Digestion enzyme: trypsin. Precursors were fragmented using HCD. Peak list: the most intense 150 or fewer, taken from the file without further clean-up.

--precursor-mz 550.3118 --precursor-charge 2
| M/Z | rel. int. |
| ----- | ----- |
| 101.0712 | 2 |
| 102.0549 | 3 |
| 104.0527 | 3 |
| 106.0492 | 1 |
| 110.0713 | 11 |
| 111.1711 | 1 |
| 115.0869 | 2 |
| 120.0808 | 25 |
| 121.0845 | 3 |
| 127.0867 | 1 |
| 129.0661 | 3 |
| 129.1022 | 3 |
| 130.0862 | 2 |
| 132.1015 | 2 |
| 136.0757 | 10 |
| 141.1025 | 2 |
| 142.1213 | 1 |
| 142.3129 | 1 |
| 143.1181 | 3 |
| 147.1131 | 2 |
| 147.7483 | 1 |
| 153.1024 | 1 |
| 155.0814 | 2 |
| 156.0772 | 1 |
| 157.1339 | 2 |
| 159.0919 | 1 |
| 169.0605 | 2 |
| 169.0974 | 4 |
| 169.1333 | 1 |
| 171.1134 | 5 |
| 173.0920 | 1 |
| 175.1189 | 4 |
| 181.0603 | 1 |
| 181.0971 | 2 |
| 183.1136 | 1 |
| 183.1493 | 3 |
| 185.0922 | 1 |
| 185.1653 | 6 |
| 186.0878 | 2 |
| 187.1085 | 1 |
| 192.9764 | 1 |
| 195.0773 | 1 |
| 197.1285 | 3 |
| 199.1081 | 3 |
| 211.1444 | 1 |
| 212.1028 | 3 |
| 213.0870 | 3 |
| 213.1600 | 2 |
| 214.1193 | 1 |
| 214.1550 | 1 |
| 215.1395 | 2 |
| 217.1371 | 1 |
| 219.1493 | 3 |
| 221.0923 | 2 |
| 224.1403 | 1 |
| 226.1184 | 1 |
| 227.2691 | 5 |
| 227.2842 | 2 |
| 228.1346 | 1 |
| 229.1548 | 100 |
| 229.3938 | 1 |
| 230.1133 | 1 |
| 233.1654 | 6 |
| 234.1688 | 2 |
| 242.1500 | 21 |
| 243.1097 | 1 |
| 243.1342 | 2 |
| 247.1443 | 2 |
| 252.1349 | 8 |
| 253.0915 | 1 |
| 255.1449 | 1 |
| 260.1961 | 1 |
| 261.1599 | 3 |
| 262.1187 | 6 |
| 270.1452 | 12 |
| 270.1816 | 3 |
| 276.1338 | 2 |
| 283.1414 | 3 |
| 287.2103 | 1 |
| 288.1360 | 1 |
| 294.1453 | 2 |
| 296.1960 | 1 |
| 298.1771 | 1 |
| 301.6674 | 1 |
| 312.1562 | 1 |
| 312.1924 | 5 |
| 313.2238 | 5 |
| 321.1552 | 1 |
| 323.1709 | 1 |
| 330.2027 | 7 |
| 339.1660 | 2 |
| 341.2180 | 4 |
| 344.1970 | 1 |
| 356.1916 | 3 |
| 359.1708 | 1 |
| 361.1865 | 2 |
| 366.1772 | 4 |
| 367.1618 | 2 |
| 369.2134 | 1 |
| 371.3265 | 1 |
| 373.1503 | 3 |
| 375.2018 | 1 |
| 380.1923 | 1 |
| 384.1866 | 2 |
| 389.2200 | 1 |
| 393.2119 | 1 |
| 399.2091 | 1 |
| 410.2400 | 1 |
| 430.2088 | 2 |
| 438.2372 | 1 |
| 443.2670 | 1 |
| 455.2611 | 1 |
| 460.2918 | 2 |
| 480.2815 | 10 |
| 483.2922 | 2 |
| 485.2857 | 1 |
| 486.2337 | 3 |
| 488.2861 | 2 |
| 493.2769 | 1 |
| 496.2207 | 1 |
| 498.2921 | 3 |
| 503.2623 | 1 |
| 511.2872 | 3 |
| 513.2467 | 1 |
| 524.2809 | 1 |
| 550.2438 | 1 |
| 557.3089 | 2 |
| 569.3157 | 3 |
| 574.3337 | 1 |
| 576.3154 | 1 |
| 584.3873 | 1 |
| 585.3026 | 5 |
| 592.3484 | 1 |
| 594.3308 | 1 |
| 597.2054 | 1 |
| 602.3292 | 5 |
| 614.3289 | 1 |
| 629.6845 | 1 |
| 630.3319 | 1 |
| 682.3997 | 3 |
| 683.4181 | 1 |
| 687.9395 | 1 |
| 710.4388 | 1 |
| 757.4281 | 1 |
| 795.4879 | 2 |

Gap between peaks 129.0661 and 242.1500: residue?
The gap is 113.0839, which matches leucine or isoleucine (L/I), residue mass 113.0841.

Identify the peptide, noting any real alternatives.
AGLVFNPATPL [near certain, 99%]

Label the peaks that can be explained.
mz,ion
229.1548,y2+
120.0808,imm F
242.1500,b3+
270.1452,PAT internal
480.2815,y5-H2O+
252.1349,PAT-H2O internal
330.2027,y3+
185.1653,LV-CO internal
262.1187,FN internal
602.3292,b6+
585.3026,b6-NH3+
313.2238,a4+
312.1924,y3-H2O+
171.1134,GL internal
169.0974,PA internal
341.2180,b4+
143.1181,GL-CO internal
199.1081,TP internal
219.1493,VF-CO internal
212.1028,NP internal
270.1816,GLV internal
498.2921,y5+
283.1414,NPA internal
121.0845,imm F isotope
129.0661,b2+
247.1443,VF internal
384.1866,NPAT internal
181.0971,TP-H2O internal
361.1865,VFN internal
460.2918,a5+
488.2861,b5+
155.0814,AT-H2O internal
141.1025,PA-CO internal
101.0712,a2+
213.1600,LV internal
132.1015,y1+
430.2088,FNPA internal
214.1550,a3+
224.1403,b3-H2O+
211.1444,y2-H2O+
574.3337,a6+
359.1708,FNP internal
173.0920,AT internal